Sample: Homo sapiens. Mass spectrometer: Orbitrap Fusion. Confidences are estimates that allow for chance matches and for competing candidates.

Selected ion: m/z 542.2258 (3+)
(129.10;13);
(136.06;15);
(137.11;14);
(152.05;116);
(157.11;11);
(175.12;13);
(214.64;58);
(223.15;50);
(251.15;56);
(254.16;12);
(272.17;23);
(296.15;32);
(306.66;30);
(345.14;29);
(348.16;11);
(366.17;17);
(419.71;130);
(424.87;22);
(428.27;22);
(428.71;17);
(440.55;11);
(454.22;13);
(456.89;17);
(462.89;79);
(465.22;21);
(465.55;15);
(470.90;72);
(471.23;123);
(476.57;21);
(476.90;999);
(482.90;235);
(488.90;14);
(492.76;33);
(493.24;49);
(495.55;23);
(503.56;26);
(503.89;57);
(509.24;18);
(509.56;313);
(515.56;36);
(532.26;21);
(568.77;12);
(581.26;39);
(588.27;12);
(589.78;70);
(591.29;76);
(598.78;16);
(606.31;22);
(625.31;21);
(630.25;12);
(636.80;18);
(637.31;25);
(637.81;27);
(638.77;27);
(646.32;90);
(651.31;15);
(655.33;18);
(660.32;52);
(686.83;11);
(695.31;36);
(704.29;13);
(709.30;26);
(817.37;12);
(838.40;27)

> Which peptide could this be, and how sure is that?
1. HLDRS[+79.9663]PES[+79.9663]DRPR - firm

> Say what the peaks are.
157.11 → y(1)-H2O
175.12 → y(1)
214.64 → y(3)++
223.15 → a(2)
251.15 → b(2)
254.16 → y(2)-H2O
272.17 → y(2)
296.15 → b(5)-H3PO4++
306.66 → y(5)-H3PO4++
345.14 → b(5)++
348.16 → b(3)-H2O
366.17 → b(3)
419.71 → y(7)-H3PO4++
428.27 → y(3)
509.56 → parent-H3PO4+++
581.26 → y(9)-H3PO4++
591.29 → b(5)-H3PO4
630.25 → y(9)++
638.77 → y(10)-H3PO4++
695.31 → y(11)-H3PO4++
817.37 → b(7)-H3PO4
838.40 → y(7)-H3PO4

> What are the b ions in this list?
b2, b3 and b5.